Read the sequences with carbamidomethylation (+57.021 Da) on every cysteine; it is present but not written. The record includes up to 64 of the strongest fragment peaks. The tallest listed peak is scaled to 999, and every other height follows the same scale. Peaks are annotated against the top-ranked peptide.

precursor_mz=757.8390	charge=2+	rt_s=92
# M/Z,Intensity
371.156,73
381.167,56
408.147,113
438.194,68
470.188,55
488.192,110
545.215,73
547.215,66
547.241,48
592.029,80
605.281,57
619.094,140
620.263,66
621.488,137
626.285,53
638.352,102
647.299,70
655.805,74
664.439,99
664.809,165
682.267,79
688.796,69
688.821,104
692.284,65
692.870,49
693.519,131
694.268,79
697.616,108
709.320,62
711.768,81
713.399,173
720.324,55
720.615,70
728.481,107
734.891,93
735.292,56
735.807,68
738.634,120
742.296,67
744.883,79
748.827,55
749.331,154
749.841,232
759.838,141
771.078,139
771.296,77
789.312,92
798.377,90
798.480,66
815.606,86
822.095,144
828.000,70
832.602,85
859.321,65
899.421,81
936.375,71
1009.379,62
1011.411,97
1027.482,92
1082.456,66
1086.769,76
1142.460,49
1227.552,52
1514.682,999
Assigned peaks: y5 at 638.352 | y6 at 798.377 | y7 at 899.421 | y8 at 1027.482 | y10 at 1227.552 | y11++ at 664.809 | b5 at 488.192 | y10-H2O++ at 605.281 | y11-H2O++ at 655.805 | y12-H2O++ at 720.324 | b5-H2O at 470.188 | b8-H2O at 859.321 | precursor-H2O++ at 748.827 | precursor-NH3++ at 749.331
Peptide call: GETEAQTCFDTKK, firm, 99%
Calculated monoisotopic mass: 1513.6719 Da
Explained intensity: 18%
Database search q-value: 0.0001
From protein: Serum albumin 2-like (LOC115200616, A0A673XG41)
Protein positions: 188-200

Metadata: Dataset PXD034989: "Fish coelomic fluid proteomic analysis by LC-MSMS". Proteolysis: trypsin. The mass spectrometer was timsTOF Pro.